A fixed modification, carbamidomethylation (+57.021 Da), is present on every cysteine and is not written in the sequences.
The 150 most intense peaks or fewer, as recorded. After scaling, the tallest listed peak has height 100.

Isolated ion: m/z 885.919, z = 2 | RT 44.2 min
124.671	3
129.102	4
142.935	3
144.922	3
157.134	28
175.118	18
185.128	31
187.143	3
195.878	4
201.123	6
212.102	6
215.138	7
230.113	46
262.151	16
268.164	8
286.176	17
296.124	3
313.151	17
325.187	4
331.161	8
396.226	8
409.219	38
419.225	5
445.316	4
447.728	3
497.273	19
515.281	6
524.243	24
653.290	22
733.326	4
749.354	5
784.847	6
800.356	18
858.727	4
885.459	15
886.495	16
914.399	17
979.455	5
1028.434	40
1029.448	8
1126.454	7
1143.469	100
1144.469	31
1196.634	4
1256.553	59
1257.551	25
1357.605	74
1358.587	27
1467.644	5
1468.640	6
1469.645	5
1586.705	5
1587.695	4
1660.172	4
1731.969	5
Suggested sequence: ALTQTIDNNFEDFSR
ID confidence: 99%
Next best: -
PTMs: none
Chemical formula: C76H115N21O28
Monoisotopic mass: 1769.8220 Da
Explained intensity: 83%
Bonds covered: 13 of 14
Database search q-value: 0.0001
Protein: Putative myosin heavy chain (TGGT1_208370, S7UJT6)
Protein positions: 466-480
Measured neutral mass: 1769.823 Da
Stretches of unproven order: A1-L2
Peaks accounted for: 175.118 [y1] | 262.151 [y2] | 409.219 [y3] | 524.243 [y4] | 653.290 [y5] | 800.356 [y6] | 914.399 [y7] | 1028.434 [y8] | 1143.469 [y9] | 1256.553 [y10] | 1357.605 [y11] | 1586.705 [y13] | 185.128 [b2] | 286.176 [b3] | 515.281 [b5] | 1467.644 [y12-H2O] | 1468.640 [y12-NH3] | 784.847 [y13-H2O²⁺] | 268.164 [b3-H2O] | 396.226 [b4-H2O] | 497.273 [b5-H2O] | 157.134 [a2] | 187.143 [internal LT-CO] | 212.102 [internal TQ-H2O] | 215.138 [internal LT] | 230.113 [internal TQ] | 313.151 [internal TQT-H2O] | 331.161 [internal TQT] | 1144.469 [y9 isotope] | 1257.551 [y10 isotope] | 1469.645 [y12-NH3 isotope] | 1587.695 [y13 isotope]

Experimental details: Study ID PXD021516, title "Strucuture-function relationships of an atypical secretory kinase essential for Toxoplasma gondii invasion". Sample organism: Toxoplasma gondii GT1. Peptides were generated by digestion with trypsin. Instrument | Q Exactive Plus.